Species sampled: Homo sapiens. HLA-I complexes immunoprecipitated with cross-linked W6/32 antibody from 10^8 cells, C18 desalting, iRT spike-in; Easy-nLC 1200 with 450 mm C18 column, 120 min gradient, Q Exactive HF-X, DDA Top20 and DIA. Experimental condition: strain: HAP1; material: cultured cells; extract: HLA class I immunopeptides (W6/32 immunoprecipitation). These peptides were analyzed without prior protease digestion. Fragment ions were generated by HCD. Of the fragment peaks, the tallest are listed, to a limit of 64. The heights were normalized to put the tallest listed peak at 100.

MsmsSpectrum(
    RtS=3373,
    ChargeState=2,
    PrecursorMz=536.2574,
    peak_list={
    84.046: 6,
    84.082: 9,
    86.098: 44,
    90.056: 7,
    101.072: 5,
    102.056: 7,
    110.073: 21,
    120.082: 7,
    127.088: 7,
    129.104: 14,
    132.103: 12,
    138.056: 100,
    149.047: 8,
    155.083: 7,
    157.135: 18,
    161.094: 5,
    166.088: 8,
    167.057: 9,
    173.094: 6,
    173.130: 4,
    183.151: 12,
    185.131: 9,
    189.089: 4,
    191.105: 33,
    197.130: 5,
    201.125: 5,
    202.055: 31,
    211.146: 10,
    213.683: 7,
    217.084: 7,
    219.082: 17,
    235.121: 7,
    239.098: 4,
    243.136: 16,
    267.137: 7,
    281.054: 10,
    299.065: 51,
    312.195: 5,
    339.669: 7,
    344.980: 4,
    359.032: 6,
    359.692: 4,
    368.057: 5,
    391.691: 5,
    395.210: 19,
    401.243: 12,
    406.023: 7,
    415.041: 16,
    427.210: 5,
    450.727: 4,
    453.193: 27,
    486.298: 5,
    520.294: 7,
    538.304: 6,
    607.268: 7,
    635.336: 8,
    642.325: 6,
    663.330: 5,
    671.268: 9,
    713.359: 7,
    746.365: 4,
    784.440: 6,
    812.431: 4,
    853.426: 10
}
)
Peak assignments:
- 90.06: y1
- 191.11: y2
- 401.24: y4
- 538.30: y5
- 853.43: y7
- 219.08: b2
- 671.27: b5
- 173.09: y2-H2O
- 520.29: y5-H2O
- 155.08: b2-CH4SO
- 607.27: b5-CH4SO
- 312.20: PIT internal
- 453.19: WEH internal
- 84.05: immonium E-H2O
- 86.10: immonium L/I
- 102.06: immonium E
- 110.07: immonium H
Leading candidate: AM[Oxidation]WEHPITA 0.99
Monoisotopic mass: 1070.4855 Da; Cleavages seen: 5 of 8; Source protein: Phosphopantothenoylcysteine decarboxylase (PPCDC, Q96CD2); Protein's organism: Homo sapiens; Precursor neutral mass: 1070.500 Da; Order not shown by the fragments: A1-M2, W3-E4, P6-I7